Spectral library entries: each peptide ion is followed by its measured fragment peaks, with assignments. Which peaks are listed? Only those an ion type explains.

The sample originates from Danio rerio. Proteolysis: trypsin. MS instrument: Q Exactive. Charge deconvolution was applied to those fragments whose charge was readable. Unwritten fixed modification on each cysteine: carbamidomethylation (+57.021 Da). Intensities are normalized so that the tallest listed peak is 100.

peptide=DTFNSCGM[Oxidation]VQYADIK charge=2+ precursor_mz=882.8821
[
101.071[10%] (Imm-Q)
120.081[100%] (Imm-F)
129.102[22%] (y(1)-H2O)
130.086[17%] (y(1)-NH3)
133.043[5%] (Imm-C(cam))
136.076[14%] (Imm-Y)
147.113[38%] (y(1))
189.086[17%] (a(2))
199.072[9%] (b(2)-H2O)
202.082[12%] (internal NS)
217.081[16%] (b(2))
228.134[5%] (internal VQ)
260.197[40%] (y(2))
262.118[21%] (internal FN)
346.137[23%] (b(3)-H2O)
349.152[5%] (internal FNS)
350.133[5%] (internal YAD)
375.225[21%] (y(3))
446.261[20%] (y(4))
478.193[8%] (b(4))
547.216[5%] (b(5)-H2O)
609.323[33%] (y(5))
720.357[11%] (y(6)-NH3)
737.382[19%] (y(6))
836.443[14%] (y(7))
976.506[9%] (y(9)-CH4SO)
1040.498[23%] (y(9))
1136.535[6%] (y(10)-CH4SO)
1200.538[17%] (y(10))
1287.564[13%] (y(11))
1401.604[6%] (y(12))
]
Est. probability: 99%

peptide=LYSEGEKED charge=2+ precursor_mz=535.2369
[
102.055[11%] (Imm-E)
136.076[100%] (Imm-Y)
245.077[8%] (y(2)-H2O)
249.159[81%] (a(2))
277.155[15%] (b(2))
391.183[20%] (y(3))
403.145[7%] (internal SEGE)
444.208[6%] (internal EGEK)
577.245[14%] (y(5))
793.319[49%] (y(7))
956.379[5%] (y(8))
]
Est. probability: 95%

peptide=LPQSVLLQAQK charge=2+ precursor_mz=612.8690
[
101.071[31%] (Imm-Q)
129.102[47%] (y(1)-H2O)
130.086[21%] (y(1)-NH3)
147.113[53%] (y(1))
183.149[23%] (a(2))
198.124[12%] (internal PQ-CO)
211.144[16%] (b(2))
216.097[9%] (internal QS)
226.118[47%] (internal PQ)
242.150[6%] (internal LQ)
258.145[12%] (y(2)-NH3)
275.171[8%] (y(2))
313.150[12%] (internal PQS)
346.208[22%] (y(3))
412.219[9%] (internal PQSV)
457.242[7%] (y(4)-NH3)
474.266[20%] (y(4))
498.795[7%] (y(9)-H2O++)
499.299[8%] (y(9)-H2O++ M+1)
525.301[10%] (b(5))
547.323[12%] (y(10)-H2O++)
587.349[25%] (y(5))
638.388[7%] (b(6))
700.434[29%] (y(6))
799.505[17%] (y(7))
886.534[69%] (y(8))
997.561[21%] (y(9)-NH3)
1014.593[25%] (y(9))
1094.625[27%] (y(10)-NH3)
1111.645[100%] (y(10))
1224.726[14%] (parent)
]
Est. probability: 99%

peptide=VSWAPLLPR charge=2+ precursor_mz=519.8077
[
158.094[3%] (y(1)-NH3)
159.092[46%] (Imm-W)
159.112[8%] (a(2))
175.119[10%] (y(1))
187.108[8%] (b(2))
255.145[7%] (y(2)-NH3)
272.172[6%] (y(2))
345.156[3%] (internal SWA)
355.176[15%] (b(3)-H2O)
373.188[3%] (b(3))
385.254[4%] (y(3))
426.214[3%] (b(4)-H2O)
498.342[3%] (y(4))
595.392[100%] (y(5))
666.428[23%] (y(6))
852.506[18%] (y(7))
939.542[9%] (y(8))
]
Est. probability: 99%